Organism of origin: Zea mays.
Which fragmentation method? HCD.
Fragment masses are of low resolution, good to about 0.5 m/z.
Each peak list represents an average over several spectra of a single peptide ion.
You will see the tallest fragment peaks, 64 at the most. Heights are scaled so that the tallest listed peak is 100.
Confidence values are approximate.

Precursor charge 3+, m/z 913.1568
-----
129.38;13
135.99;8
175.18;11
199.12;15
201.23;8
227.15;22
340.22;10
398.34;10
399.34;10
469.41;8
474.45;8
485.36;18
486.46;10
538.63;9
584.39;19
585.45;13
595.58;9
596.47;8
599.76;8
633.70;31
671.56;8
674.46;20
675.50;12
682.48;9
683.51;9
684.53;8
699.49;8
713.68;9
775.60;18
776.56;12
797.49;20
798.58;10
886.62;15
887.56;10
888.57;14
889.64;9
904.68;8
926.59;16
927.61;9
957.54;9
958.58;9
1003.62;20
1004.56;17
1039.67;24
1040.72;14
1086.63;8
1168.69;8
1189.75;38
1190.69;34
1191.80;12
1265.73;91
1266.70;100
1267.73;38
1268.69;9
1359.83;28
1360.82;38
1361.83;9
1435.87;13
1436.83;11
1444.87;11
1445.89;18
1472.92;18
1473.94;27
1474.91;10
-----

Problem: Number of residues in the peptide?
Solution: 24 residues long.

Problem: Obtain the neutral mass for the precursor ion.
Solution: Result 2736.449 Da; calc: (m/z − 1.00728) × 3.

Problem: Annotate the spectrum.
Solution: 175.18 -> y1+, 485.36 -> y3+, 584.39 -> y4+, 683.51 -> y5+, 797.49 -> y6+, 926.59 -> y7+, 1039.67 -> y8+, 1168.69 -> y9+, 1265.73 -> y10+, 633.70 -> y10++, 1435.87 -> y12+, 474.45 -> b4+, 888.57 -> b8+, 1003.62 -> b9+, 1189.75 -> b11+, 595.58 -> b11++, 1359.83 -> b13+, 1472.92 -> b14+, 1360.82 -> y11-H2O+, 671.56 -> b13-H2O++, 798.58 -> y6+ isotope, 889.64 -> b8+ isotope, 927.61 -> y7+ isotope, 1040.72 -> y8+ isotope, 1190.69 -> b11+ isotope, 1436.83 -> y12+ isotope

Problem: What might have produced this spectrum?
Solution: RFGITSLLDADLGLPELENVVFYR [near certain, 99%]

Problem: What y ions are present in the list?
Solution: y1, y3, y4, y5, y6, y7, y8, y9, y10 and y12.

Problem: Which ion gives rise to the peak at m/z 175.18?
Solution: Ion: y1+. m/z: 175.18. Corresponds to the last residue (R), charge 1+.

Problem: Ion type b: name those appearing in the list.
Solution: b4, b8, b9, b11, b13 and b14.